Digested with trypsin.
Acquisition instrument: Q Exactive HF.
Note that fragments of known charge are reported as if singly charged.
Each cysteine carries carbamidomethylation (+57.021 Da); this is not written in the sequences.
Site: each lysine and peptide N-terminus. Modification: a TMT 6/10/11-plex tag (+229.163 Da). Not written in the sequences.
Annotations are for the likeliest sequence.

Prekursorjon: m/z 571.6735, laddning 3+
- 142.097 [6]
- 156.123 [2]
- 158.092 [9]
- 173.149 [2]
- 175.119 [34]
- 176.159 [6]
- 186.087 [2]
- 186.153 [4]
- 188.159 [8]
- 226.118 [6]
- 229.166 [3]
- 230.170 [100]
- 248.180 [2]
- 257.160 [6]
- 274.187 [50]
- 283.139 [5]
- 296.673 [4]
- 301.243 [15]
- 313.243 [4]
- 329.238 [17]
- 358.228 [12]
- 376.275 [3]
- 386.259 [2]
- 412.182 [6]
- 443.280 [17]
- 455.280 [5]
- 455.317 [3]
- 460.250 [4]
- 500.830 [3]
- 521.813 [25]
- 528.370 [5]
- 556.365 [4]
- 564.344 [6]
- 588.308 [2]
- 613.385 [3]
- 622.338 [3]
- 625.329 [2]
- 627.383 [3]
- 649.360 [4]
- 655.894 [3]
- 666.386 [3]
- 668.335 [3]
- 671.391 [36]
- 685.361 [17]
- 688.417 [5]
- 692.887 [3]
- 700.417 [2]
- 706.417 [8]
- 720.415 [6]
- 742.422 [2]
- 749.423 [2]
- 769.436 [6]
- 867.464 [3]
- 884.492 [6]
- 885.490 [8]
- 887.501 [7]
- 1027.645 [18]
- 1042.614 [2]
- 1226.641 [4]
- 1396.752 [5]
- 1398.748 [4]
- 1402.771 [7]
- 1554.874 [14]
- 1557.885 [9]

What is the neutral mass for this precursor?
1711.999 Da, i.e. (m/z − 1.00728) × 3.

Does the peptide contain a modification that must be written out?
No.

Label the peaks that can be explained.
whole tag	230.170
y2	274.187
b4	671.391
y1	175.119
y7²⁺	521.813
b1	329.238
y6	685.361
b2	443.280
a1	301.243
y1-NH3	158.092
b9²⁺	720.415
int. PQ	226.118
y2-NH3	257.160
int. PQGE	412.182
a3	528.370
int. PQG	283.139
b3	556.365
y4	460.250
b8²⁺	655.894
int. KP	455.317
y10²⁺	692.887
b7²⁺	627.383
y6-NH3	668.335
y7	1042.614
int. QG	186.087
int. NLDK	700.417
y5	588.308

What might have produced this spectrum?
VNLDKPQGEVR, 0.99

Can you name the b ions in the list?
b1, b2, b3, b4, b7, b8 and b9.

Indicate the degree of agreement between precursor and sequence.
Calculated m/z: 571.6735; error: 0.0 ppm.

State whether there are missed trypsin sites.
No missed cleavages.